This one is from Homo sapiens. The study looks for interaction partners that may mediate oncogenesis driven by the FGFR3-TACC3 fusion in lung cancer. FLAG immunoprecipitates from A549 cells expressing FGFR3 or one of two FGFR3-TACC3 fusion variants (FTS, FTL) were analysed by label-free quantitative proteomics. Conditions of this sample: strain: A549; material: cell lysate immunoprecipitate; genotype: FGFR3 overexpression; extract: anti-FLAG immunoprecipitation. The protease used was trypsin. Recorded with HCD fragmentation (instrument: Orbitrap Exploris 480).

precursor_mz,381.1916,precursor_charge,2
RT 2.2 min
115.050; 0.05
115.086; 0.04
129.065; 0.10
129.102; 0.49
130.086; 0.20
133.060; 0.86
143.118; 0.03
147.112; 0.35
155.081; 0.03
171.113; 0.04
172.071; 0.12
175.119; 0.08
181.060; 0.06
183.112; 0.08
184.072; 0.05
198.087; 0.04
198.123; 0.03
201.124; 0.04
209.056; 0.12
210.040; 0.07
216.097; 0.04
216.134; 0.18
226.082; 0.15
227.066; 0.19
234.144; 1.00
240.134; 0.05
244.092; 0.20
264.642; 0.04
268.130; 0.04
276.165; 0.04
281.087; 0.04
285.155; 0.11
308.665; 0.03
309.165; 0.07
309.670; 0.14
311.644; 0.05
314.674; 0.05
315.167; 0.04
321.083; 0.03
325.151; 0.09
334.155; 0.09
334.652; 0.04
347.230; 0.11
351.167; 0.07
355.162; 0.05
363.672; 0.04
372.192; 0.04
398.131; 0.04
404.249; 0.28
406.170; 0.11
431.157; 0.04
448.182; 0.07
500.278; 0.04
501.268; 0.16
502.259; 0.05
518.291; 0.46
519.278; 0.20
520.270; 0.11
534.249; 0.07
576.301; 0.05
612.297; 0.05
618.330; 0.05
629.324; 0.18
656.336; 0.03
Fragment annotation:
y1-H2O	129.102
y1-NH3	130.086
internal-GL-CO	143.118
y1	147.112
internal-GL	171.113
internal-NG	172.071
internal-LS-H2O	183.112
internal-LS	201.124
a2	216.097
y2-H2O	216.134
b2-H2O	226.082
b2-NH3	227.066
y2	234.144
b2	244.092
internal-NGL	285.155
y6-H2O^2	314.674
y6-NH3^2	315.167
y3	347.230
b4-NH3	398.131
y4	404.249
y5-H2O	500.278
y5-NH3	501.268
y5	518.291
y6-NH3	629.324
Putative IDs:
* DQNGLSK | 0.98
Modifications: none
Formula: C30H52N10O13
Calculated mass: 760.3715 Da
Intensity explained: 58%
Bond coverage: 5 of 6
Source protein: Heterogeneous nuclear ribonucleoprotein A0 (HNRNPA0, Q13151)
Protein positions: 205-211
Order taken from the database: D1-Q2